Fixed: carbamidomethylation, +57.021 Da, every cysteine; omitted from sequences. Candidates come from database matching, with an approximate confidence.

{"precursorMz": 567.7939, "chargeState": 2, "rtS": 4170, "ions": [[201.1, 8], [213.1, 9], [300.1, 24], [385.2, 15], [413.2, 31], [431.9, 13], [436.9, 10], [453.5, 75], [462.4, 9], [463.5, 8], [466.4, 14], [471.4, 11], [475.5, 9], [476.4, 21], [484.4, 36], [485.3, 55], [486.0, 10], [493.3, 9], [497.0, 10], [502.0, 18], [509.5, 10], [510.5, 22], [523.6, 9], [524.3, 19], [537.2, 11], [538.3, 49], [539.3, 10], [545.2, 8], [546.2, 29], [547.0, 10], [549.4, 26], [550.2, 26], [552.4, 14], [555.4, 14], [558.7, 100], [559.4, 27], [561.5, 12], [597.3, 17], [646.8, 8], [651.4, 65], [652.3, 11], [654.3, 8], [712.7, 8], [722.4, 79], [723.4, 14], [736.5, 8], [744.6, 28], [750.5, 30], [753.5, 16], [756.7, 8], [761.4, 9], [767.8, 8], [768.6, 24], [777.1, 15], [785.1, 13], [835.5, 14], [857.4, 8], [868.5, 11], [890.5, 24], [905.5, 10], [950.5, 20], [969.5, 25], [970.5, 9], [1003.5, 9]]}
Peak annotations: y4 538.3, y5 651.4, y6 722.4, y7 835.5, y8 950.5, y9(2+) 524.3, b3 300.1, b4 413.2, b5 484.4, b6 597.3, b7 753.5, b8 868.5, b9 969.5, b9(2+) 485.3, a4 385.2, parent-H2O(2+) 558.7, y4+i 539.3, y5+i 652.3, y6+i 723.4, b9+i 970.5
Match: SPDLAIRDTF
Assignment confidence: very strong
Other contenders: none found
Mass error: +1.4 ppm; Bonds covered: 9 of 9; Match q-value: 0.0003; Source protein: Plasma protease C1 inhibitor (SERPING1, P05155); Location: 227-236; Taxon: Homo sapiens; Neutral mass: 1133.573 Da; Peptide ends: one end was not made by the enzyme; Order taken from the database: none

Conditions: This one is from Homo sapiens. Experimental condition: method: Orbitrap Fusion Lumos, chymotrypsin digest, CID. For digestion, chymotrypsin was used. The fragments were produced by CID. Fragment masses are of low resolution, good to about 0.5 m/z.